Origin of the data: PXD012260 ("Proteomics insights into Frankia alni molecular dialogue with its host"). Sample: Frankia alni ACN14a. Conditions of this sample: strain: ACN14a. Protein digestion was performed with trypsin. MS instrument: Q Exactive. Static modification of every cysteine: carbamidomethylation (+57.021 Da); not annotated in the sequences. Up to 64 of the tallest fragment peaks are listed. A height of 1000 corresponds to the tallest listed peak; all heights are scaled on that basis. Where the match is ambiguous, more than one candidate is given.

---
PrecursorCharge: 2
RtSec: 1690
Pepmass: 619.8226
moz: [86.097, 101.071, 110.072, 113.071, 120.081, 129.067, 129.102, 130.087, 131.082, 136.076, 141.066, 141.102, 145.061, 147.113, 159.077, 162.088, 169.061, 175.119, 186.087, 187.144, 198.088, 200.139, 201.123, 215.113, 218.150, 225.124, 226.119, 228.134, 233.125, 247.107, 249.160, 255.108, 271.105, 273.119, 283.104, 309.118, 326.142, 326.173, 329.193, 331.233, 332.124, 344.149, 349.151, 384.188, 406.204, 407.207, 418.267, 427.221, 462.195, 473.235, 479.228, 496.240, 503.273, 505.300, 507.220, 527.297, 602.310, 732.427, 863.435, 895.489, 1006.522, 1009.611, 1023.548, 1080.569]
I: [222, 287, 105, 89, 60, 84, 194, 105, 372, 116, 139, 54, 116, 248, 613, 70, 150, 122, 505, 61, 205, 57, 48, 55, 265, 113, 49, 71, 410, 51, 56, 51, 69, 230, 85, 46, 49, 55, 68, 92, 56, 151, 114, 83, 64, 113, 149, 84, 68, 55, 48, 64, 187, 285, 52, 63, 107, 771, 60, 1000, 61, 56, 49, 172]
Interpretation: ASGQYLNSSLAK (99%)
Modifications: none | Elemental formula: C53H87N15O19 | Calculated monoisotopic mass: 1237.6303 Da | Precursor error: +0.3 ppm | Intensity explained: 71% | Bond coverage: 9 of 11 | Measured neutral mass: 1237.631 Da | Order not shown by the fragments: A1-S2, L6-N7
Peak labels: 86.097 immonium L/I, 101.071 immonium Q, 129.102 y1-H2O, 130.087 y1-NH3, 131.082 a2, 136.076 immonium Y, 141.066 b2-H2O, 145.061 internal SG, 147.113 y1, 159.077 b2, 186.087 internal GQ, 198.088 b3-H2O, 200.139 y2-H2O, 201.123 y2-NH3, 218.150 y2, 228.134 internal LN, 255.108 internal SGQ-H2O, 273.119 internal SGQ, 331.233 y3, 349.151 internal GQY, 418.267 y4, 479.228 a5, 503.273 y9-H2O++, 505.300 y5, 507.220 b5, 602.310 y6-NH3, 732.427 y7, 895.489 y8, 1006.522 y9-NH3, 1023.548 y9, 1080.569 y10